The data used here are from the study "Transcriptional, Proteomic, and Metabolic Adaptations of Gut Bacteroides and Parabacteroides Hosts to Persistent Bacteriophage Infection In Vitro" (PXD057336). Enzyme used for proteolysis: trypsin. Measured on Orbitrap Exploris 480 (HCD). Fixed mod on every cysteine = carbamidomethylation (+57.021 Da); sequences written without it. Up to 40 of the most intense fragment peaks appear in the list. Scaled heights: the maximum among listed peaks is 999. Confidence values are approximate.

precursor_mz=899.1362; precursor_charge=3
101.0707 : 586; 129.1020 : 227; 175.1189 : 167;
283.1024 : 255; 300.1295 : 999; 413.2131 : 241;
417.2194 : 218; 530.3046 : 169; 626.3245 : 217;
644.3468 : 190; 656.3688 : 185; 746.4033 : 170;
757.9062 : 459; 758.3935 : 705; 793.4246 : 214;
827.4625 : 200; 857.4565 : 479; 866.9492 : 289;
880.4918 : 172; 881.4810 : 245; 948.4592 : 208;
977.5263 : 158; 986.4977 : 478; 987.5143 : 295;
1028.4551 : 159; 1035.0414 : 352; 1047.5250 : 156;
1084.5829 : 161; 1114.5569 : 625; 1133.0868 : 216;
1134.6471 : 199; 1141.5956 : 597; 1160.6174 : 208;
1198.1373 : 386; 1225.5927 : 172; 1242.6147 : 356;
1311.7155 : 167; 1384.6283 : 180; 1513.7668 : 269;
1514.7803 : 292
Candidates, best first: {"NGQINVDAQKISALQQEVNNLQNR picked at isotope +1": 0.90}
Modifications: none
Formula: C111H188N38O40
Bonds covered: 15 of 23
Identified fragments: b3 at 300.1295; y6 at 758.3935; y9 at 1114.5569; y20++ at 1141.5956; immonium Q at 101.0707; y7 at 857.4565; y8 at 986.4977; y21++ at 1198.1373; y10 at 1242.6147; y18++ at 1035.0414; y13 M+1 at 1514.7803; y13 at 1513.7668; b3-NH3 at 283.1024; b4 at 413.2131; y3 at 417.2194; b6 at 626.3245; y20-NH3++ at 1133.0868; y5 at 644.3468; y10-NH3 at 1225.5927; y4 at 530.3046; y1 at 175.1189; y19++ at 1084.5829; y17++ at 977.5263